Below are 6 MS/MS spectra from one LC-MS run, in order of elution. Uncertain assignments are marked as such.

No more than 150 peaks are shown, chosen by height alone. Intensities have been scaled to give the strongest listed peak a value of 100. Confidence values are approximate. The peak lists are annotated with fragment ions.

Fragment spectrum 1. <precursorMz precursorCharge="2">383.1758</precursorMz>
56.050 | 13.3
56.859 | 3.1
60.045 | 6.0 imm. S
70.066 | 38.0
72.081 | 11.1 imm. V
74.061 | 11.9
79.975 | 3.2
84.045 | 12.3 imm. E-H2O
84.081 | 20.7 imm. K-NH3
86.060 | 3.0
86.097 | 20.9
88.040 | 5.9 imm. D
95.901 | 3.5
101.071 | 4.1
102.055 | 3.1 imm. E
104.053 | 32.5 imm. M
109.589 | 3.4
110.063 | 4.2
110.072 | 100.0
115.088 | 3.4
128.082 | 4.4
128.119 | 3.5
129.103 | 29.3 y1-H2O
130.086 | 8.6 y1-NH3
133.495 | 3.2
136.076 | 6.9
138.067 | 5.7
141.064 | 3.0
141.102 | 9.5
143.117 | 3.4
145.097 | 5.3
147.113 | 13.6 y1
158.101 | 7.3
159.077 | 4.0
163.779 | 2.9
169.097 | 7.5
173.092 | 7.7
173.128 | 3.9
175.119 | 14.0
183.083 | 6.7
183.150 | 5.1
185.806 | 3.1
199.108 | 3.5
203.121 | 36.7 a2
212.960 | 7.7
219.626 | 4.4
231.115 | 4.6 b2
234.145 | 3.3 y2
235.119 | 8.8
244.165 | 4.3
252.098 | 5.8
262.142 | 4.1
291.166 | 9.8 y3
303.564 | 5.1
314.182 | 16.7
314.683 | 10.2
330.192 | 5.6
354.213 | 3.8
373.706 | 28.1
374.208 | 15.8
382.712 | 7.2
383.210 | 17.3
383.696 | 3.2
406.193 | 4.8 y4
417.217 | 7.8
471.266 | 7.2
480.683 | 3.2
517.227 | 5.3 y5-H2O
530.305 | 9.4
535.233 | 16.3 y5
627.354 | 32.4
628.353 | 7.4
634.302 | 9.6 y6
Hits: {"MVEDGSK": 0.95}
Elemental formula: C30H52N8O13S
Source protein: Carbonic anhydrase 4 (CA4, Q95323)

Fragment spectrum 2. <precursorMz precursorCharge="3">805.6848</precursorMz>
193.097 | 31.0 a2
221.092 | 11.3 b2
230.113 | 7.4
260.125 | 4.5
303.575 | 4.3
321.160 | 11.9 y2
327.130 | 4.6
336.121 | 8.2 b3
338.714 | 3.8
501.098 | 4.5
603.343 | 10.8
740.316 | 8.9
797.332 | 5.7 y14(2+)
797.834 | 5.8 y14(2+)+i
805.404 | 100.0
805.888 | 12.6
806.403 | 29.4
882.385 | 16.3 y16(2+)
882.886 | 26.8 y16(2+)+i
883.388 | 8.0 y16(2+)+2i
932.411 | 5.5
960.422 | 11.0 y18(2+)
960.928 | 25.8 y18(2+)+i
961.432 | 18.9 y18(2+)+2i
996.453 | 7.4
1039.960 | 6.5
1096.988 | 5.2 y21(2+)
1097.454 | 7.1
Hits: {"GYDSAGVGIDGGNDKDWEANAC(pam)K as its M+2 isotope": 0.50, "GYDSAGVGIDGGN(deam)DKDWEANAC(pam)K as its M+1 isotope": 0.25, "GYDSAGVGIDGGNDKDWEAN(deam)AC(pam)K as its M+1 isotope": 0.15}
Source protein: Glutamine--fructose-6-phosphate aminotransferase [isomerizing] 1 (GFPT1, A0AAA9STY1)

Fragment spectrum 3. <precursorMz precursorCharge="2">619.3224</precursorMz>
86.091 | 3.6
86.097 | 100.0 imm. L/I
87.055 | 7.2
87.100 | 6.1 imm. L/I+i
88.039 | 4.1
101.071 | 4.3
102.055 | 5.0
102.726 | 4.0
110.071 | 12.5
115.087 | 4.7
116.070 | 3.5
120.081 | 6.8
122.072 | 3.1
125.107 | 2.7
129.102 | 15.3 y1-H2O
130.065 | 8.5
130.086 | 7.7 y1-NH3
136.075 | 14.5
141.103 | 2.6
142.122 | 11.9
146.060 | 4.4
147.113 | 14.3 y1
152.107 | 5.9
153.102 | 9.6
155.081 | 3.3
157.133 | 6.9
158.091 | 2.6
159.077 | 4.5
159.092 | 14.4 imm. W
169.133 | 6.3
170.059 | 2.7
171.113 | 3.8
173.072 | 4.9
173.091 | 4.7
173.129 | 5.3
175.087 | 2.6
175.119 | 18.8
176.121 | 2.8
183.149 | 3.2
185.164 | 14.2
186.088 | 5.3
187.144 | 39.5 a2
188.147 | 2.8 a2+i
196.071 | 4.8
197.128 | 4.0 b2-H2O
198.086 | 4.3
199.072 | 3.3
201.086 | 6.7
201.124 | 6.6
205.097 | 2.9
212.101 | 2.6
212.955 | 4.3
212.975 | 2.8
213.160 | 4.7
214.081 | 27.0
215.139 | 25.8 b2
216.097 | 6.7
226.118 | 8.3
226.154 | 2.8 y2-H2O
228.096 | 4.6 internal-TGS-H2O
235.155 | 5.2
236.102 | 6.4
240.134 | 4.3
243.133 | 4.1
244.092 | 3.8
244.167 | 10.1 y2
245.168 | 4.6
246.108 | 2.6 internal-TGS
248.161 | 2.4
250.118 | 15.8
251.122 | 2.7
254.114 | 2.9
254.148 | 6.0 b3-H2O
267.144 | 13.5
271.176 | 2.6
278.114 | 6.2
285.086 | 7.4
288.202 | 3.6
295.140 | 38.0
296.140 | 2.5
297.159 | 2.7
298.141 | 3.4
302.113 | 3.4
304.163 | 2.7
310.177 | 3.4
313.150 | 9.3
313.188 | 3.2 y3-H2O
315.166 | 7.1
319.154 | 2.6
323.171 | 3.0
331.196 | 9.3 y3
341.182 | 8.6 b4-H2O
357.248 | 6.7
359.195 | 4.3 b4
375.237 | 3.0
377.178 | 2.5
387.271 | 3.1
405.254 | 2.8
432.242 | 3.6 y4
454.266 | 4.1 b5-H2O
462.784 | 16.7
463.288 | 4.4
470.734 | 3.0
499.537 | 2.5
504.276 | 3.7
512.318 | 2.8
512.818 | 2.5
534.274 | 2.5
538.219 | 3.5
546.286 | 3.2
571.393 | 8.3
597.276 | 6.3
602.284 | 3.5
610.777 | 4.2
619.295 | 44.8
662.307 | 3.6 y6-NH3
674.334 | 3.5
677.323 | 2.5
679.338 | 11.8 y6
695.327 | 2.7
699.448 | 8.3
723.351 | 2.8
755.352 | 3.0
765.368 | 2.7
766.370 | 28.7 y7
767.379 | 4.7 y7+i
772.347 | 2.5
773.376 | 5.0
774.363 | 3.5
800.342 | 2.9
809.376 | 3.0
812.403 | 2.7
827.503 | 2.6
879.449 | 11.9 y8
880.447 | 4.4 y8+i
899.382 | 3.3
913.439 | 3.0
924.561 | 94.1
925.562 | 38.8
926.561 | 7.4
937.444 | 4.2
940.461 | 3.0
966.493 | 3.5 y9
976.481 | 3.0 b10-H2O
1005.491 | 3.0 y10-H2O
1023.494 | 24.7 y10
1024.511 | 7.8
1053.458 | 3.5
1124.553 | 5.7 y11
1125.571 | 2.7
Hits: {"LTGSLSGW(kyn)TSPK": 0.90}
Elemental formula: C54H88N14O19
Source protein: Aconitate hydratase, mitochondrial (ACO2, P20004)

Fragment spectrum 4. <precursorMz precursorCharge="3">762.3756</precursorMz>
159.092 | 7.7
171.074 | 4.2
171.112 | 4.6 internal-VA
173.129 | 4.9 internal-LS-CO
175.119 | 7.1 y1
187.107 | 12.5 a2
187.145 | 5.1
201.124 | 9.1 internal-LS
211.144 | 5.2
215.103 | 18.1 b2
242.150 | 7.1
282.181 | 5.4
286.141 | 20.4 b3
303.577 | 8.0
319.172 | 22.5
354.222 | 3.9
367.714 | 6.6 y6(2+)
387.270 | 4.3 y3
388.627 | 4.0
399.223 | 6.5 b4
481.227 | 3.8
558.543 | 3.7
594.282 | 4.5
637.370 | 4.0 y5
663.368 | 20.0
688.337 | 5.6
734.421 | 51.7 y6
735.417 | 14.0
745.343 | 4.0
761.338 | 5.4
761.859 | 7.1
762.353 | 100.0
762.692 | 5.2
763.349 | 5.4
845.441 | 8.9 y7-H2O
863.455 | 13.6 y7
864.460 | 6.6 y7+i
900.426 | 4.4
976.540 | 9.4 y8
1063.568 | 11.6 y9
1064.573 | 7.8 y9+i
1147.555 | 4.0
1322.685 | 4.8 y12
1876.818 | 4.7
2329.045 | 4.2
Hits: {"DVALSSGSAC(pam)TSASLEPSYVLR as its M+1 isotope": 0.99}
Elemental formula: C96H158N26O36S
Source protein: Cysteine desulfurase (NFS1, A5PKG4)

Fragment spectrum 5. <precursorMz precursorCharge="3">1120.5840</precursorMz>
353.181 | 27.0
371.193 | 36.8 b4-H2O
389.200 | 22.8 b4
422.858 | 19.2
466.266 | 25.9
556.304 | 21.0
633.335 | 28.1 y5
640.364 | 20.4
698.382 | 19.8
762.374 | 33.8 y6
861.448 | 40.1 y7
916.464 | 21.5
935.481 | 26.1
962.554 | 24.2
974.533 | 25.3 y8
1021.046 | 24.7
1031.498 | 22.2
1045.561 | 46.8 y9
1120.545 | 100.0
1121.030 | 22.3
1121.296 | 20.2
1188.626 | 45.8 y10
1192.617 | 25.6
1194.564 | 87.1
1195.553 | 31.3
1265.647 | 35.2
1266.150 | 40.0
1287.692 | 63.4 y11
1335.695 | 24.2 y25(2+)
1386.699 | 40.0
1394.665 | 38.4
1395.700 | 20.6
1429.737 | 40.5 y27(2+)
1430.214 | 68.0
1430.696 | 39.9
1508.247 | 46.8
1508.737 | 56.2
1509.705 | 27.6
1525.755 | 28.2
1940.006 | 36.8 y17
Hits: {"TLSSISTSTDAASVVHSTDLVVE(me)AIVENLQMK": 0.40, "another sequence or form": 0.60}

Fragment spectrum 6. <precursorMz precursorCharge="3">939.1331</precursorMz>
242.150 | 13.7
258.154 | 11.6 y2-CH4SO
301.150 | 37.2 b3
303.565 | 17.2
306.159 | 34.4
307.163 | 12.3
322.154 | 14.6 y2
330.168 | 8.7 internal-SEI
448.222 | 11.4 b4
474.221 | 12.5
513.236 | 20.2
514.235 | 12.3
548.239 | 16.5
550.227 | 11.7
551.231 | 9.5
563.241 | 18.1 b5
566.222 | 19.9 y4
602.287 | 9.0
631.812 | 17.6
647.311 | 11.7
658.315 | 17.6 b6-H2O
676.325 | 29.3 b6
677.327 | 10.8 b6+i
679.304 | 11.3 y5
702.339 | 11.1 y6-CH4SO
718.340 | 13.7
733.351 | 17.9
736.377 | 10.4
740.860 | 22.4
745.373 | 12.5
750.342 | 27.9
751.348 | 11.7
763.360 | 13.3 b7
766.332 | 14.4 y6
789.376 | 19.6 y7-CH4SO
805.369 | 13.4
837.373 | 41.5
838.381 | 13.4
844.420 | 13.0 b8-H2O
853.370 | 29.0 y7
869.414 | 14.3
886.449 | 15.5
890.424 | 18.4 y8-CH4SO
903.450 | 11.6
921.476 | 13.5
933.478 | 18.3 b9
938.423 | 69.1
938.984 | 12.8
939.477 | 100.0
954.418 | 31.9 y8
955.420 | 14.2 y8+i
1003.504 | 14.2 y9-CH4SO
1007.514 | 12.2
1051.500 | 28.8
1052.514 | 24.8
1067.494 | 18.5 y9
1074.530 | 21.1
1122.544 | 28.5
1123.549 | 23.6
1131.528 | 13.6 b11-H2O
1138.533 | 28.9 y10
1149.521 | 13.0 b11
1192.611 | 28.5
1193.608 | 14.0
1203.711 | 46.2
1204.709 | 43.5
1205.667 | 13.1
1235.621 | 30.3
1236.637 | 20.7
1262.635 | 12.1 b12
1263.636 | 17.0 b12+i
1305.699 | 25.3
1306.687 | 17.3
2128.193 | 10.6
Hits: {"TAQFDISVASEIMAVLALTSSLEDM(ox)R as its M+1 isotope": 0.90, "TAQFDISVASEIM(ox)AVLALTSSLEDMR as its M+1 isotope": 0.05}
Elemental formula: C120H200N30O43S2
Source protein: C-1-tetrahydrofolate synthase, cytoplasmic (MTHFD1, A4FUD0)

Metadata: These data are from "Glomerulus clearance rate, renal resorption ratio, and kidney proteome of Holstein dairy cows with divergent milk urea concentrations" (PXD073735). Sample species: Bos taurus. Experimental condition: strain: German Holstein; material: kidney cortex and medulla; medium: total mixed ration, 15% crude protein. The peptides result from digestion with trypsin. Recorded on Q Exactive HF.